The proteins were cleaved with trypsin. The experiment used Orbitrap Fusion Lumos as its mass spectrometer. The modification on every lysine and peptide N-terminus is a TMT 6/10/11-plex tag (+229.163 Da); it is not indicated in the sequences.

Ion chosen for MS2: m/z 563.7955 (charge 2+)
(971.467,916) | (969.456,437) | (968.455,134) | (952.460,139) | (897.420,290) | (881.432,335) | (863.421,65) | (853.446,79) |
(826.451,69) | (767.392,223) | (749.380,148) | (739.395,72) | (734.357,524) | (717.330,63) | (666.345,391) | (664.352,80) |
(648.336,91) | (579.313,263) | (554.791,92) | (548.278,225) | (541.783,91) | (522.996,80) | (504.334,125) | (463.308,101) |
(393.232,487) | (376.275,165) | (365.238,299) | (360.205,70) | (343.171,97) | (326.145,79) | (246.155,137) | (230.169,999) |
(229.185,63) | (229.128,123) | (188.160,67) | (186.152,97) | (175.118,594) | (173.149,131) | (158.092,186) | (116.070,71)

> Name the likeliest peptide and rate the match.
1. YWSTNAR, 0.99

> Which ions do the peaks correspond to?
tag ion at 230.17 | y1 at 175.12 | y6 at 734.36 | b1 at 393.23 | b3 at 666.35 | b5 at 881.43 | a1 at 365.24 | b2 at 579.31 | y5 at 548.28 | b4 at 767.39 | y1-NH3 at 158.09 | b4-H2O at 749.38 | y2 at 246.16 | y2-NH3 at 229.13 | y3-NH3 at 343.17 | prec-H2O²⁺ at 554.79 | b3-H2O at 648.34 | a4 at 739.40 | b5-H2O at 863.42 | y6-NH3 at 717.33

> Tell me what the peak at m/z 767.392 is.
Peak m/z 767.392 -> b4: the first 4 residues (YWST), charge 1+.

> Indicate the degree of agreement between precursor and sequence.
The error is -0.5 ppm relative to the theoretical m/z of 563.7958.